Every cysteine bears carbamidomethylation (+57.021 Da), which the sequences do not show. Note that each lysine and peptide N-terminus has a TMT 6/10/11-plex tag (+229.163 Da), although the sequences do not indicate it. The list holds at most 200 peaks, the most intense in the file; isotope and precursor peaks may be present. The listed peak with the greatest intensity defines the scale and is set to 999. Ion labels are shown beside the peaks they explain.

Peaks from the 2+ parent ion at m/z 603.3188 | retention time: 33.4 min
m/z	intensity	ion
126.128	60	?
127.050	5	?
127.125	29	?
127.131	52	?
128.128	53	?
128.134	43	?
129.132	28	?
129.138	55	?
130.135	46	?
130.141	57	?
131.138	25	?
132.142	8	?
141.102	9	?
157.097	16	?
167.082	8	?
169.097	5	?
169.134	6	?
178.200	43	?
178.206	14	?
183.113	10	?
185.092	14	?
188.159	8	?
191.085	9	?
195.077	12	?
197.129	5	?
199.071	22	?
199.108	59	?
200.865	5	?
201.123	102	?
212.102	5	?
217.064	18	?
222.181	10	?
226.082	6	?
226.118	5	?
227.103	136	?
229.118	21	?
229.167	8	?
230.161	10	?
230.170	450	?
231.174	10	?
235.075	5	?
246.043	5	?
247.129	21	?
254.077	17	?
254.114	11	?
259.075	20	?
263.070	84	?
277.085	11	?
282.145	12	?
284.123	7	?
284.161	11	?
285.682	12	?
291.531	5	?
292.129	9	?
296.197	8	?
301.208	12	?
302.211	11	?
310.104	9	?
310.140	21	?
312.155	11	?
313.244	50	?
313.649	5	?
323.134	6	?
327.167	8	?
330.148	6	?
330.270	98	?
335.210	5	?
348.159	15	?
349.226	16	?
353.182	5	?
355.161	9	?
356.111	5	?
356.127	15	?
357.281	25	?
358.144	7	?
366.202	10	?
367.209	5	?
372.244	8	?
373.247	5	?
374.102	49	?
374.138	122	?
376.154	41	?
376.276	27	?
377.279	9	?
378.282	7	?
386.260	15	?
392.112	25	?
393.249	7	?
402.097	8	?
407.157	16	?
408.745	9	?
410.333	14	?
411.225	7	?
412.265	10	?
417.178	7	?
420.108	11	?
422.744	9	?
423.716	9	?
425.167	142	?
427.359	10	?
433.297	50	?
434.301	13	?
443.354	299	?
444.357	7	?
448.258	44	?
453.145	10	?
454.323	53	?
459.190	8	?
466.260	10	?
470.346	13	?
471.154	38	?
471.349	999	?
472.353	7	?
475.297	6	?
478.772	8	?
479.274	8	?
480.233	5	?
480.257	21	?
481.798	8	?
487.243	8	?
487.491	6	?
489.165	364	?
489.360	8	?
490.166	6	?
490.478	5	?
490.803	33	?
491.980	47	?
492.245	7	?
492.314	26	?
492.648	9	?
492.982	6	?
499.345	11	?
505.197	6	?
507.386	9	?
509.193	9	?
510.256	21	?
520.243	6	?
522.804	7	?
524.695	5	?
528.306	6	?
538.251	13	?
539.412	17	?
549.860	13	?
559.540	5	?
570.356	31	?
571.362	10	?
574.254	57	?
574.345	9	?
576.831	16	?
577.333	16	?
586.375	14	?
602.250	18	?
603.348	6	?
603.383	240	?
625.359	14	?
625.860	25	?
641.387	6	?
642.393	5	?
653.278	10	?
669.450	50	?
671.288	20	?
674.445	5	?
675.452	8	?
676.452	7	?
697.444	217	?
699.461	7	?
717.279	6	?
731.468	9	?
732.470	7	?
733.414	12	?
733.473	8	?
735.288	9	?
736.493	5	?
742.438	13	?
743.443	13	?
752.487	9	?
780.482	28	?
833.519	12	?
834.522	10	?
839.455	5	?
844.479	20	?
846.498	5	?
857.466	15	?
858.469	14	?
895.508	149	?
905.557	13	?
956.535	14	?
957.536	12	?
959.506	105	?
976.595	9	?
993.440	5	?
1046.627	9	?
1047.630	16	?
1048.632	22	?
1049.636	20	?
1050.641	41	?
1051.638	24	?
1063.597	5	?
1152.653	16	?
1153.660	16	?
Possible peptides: none found
Neutral mass: 1204.623 Da

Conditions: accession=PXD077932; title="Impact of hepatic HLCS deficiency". Biological source: Mus musculus. Experimental condition: run type: fraction series; material: liver; genotype: Hlcs floxed; time: 24 h fasted; tmt mix: eGFP-injected control and iCre-injected Hlcs liver knockout; fraction: 6. The digestion used trypsin. The instrument was Orbitrap Fusion Lumos, and the fragmentation method was HCD.